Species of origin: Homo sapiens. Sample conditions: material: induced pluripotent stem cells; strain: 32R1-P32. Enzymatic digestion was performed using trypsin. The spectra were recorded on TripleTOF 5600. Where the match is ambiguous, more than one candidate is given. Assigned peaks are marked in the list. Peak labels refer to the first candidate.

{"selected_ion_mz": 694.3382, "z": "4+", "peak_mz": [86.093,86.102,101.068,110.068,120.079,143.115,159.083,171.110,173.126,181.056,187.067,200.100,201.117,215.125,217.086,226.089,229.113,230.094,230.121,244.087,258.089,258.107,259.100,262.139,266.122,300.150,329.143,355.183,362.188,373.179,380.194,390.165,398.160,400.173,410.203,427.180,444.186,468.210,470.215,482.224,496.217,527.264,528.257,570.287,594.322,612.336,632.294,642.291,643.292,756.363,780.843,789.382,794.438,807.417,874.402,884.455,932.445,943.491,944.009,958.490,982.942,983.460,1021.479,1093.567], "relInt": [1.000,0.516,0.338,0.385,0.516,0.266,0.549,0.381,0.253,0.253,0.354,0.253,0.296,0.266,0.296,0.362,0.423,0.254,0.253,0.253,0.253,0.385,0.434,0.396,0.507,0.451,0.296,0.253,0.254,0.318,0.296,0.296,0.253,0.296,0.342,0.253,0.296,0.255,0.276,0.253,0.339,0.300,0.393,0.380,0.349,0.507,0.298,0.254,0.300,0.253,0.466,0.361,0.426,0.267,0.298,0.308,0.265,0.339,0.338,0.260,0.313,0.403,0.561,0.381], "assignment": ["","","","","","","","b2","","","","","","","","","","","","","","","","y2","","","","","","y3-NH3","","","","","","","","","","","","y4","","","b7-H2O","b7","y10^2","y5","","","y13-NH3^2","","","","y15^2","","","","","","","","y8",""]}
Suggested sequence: GLIDAAAAQTDAVQDALEHLEDHQDK
Match confidence: 0.90
Mods: none; Chemical formula: C116H184N34O45; Calculated monoisotopic mass: 2773.3155 Da; Mass error: +3.0 ppm; Intensity explained: 19%; Cleavages seen: 8 of 25; Protein match: Laminin subunit alpha-1 (LAMA1, P25391); Protein positions: 1815-1840; Species: Homo sapiens; Neutral mass: 2773.324 Da